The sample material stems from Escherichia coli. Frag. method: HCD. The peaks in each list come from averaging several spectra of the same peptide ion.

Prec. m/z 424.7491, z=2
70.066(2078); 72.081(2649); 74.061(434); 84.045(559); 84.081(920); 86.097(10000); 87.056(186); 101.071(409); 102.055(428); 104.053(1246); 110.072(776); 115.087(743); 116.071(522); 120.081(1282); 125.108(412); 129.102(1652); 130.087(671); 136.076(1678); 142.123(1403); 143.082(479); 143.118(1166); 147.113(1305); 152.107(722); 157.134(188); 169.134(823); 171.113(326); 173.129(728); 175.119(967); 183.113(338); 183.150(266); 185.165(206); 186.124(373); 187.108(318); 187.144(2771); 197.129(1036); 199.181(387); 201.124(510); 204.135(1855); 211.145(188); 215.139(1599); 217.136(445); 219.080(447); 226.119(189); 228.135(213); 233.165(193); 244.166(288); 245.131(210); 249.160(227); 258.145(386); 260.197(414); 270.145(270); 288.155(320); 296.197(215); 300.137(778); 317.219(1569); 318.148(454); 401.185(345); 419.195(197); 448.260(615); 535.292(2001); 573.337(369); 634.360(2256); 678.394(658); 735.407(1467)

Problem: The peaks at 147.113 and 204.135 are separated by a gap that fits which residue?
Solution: The separation is 57.022, consistent with glycine (G) at residue mass 57.021.

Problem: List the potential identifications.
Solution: LTVSMLGK - 99%

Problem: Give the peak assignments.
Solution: y1 (147.113); y2 (204.135); y3 (317.219); y4 (448.260); y5 (535.292); y6 (634.360); y7 (735.407); b2 (215.139); y1-H2O (129.102); y1-NH3 (130.087); y2-H2O (186.124); y2-NH3 (187.108); b2-H2O (197.129); b3-H2O (296.197); a2 (187.144); internal LG-CO (143.118); internal LG (171.113); internal TV-CO (173.129); internal TV-H2O (183.113); internal TV (201.124); internal ML-CO (217.136); internal SM (219.080); internal ML (245.131); internal TVS-H2O (270.145); internal TVS (288.155); internal VSM-H2O (300.137); internal VSM (318.148); internal TVSM (419.195); imm V (72.081); imm T (74.061); imm K-NH3 (84.081); imm L/I (86.097); imm M (104.053)

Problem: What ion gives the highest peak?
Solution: m/z 86.097 is labelled imm L/I, which refers to the immonium ion of leucine or isoleucine.

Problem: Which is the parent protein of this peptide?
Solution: Regulator of sigma-E protease RseP (rseP, P0AEH1), residues 340 to 347.

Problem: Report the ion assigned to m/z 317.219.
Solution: Ion y3 is the peak at m/z 317.219: the last 3 residues (LGK), charge 1+.